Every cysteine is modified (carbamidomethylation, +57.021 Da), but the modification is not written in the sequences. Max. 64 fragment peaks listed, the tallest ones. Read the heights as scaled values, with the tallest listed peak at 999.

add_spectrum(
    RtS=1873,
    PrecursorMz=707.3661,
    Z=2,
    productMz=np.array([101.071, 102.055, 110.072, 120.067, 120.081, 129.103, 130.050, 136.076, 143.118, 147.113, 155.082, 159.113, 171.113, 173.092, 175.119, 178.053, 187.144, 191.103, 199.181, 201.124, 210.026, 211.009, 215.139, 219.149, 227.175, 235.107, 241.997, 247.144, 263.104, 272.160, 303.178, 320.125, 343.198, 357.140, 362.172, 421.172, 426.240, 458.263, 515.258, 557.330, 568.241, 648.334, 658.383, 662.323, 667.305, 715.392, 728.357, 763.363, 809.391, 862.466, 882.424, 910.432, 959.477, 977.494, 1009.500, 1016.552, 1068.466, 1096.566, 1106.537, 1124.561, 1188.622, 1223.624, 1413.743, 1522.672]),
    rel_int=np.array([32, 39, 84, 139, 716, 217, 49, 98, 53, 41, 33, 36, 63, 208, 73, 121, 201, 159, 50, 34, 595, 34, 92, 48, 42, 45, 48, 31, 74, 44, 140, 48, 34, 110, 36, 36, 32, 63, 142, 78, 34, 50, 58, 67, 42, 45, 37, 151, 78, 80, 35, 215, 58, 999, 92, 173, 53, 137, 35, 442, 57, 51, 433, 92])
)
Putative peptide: TIKDVTGFDFVAT
Probability correct: 99%
PTMs: none
Molecular formula: C65H100N14O21
Calculated monoisotopic mass: 1412.7187 Da
Precursor error: -0.8 ppm
Bond coverage: 10 of 12
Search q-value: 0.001
Protein: Choice-of-anchor A domain-containing protein (ACA1_164810, L8GRM4)
Species: Acanthamoeba castellanii
Measured neutral mass: 1412.718 Da
Stretches of unproven order: T1-I2, K3-D4
Fragment ions: b_9 = 977.494, imm F = 120.081, b_10 = 1124.561, y_2-H2O = 173.092, a_2 = 187.144, y_2 = 191.103, y_1 = 120.067, a_10 = 1096.566, b_2 = 215.139, b_8 = 862.466, b_5 = 557.330, int. FD = 263.104, int. VA = 171.113, b_4 = 458.263, b_6 = 658.383, b_9-H2O = 959.477, int. VA-CO = 143.118, b_11 = 1223.624, y_12-NH3 2+ = 648.334, int. GFD = 320.125, int. FV-CO = 219.149, int. FD-CO = 235.107, b_7 = 715.392, y_3-H2O = 272.160, y_1-H2O = 102.055, int. DFV = 362.172, int. TGFD = 421.172, b_10-H2O = 1106.537, int. KDV = 343.198, int. VT = 201.124, int. FV = 247.144

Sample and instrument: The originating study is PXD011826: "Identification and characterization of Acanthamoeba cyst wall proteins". The sample under study is from Acanthamoeba castellanii str. Neff. Sample details: strain: Neff; material: purified mature cyst walls. The digesting enzyme was trypsin.